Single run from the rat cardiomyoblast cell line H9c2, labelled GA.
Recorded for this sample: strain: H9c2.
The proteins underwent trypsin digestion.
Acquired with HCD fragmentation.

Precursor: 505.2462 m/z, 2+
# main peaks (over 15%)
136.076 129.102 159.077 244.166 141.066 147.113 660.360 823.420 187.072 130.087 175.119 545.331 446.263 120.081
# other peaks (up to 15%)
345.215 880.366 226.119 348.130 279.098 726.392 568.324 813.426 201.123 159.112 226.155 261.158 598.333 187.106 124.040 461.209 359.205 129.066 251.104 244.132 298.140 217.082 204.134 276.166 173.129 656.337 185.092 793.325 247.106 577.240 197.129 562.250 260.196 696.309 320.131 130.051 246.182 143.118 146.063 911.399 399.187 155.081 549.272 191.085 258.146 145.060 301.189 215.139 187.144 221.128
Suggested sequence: GEYDVTTPK
How sure: 99%
Elemental formula: C44H68N10O17
Calculated monoisotopic mass: 1008.4764 Da
Mass error: +1.4 ppm
Intensity explained: 62%
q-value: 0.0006
Measured neutral mass: 1008.478 Da
Marked peaks: 129.102 (y1-H2O+), 130.087 (y1-NH3+), 136.076 (Imm-Y), 147.113 (y1+), 159.077 (a2+), 173.129 (int VT-CO), 187.072 (b2+), 201.123 (int VT), 226.155 (y2-H2O+), 244.166 (y2+), 251.104 (int YD-CO), 279.098 (int YD), 345.215 (y3+), 446.263 (y4+), 545.331 (y5+), 660.360 (y6+), 823.420 (y7+)